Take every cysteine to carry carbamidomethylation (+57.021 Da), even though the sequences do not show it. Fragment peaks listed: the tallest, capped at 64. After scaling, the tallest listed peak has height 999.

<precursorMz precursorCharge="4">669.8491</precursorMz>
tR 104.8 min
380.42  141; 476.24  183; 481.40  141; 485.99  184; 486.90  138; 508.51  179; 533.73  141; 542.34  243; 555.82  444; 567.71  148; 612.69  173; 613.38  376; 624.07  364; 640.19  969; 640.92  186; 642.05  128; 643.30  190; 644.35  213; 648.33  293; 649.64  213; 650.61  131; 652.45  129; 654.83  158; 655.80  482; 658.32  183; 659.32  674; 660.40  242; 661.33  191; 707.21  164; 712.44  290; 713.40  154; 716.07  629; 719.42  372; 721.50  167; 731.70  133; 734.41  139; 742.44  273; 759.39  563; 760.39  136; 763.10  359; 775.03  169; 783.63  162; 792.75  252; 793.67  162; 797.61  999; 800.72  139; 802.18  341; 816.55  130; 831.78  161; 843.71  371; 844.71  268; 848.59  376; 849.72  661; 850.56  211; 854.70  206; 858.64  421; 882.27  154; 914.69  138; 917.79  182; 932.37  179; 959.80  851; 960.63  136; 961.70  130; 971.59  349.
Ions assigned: [(719.42, "y7"), (848.59, "y8 +E"), (797.61, "y15++"), (959.80, "y18++ +PNI"), (640.19, "y18+++"), (759.39, "b6"), (380.42, "b6++"), (485.99, "b8++ +PN"), (542.34, "b9++ +I"), (659.32, "b11++ +YA"), (802.18, "b14++ +IGD"), (858.64, "b15++ +I"), (643.30, "b5-NH3"), (624.07, "y12++ or b10++"), (716.07, "y14++ or b12++"), (760.39, "b6 iso1")]
Possible identities: {"QCRTNVPNIYAIGDIIEGPPLAHK": "probable"}
Elemental formula: C118H190N34O35S | Mass error: -6.7 ppm | Bonds covered: 8 of 23 | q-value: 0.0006 | Observed mass: 2675.367 Da | Residues the ladder does not order: Q1-V6, P7-N8, Y10-A11, I12-D14, G18-K24

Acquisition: Species sampled: Bacillus subtilis subsp. subtilis str. 168. Sample conditions: strain: 168 trp+; material: cells; extract: Lys-C digest; method: LTQ Orbitrap Elite, CID. Ion dissociation was performed by CID. Fragment tolerance: 0.5 m/z.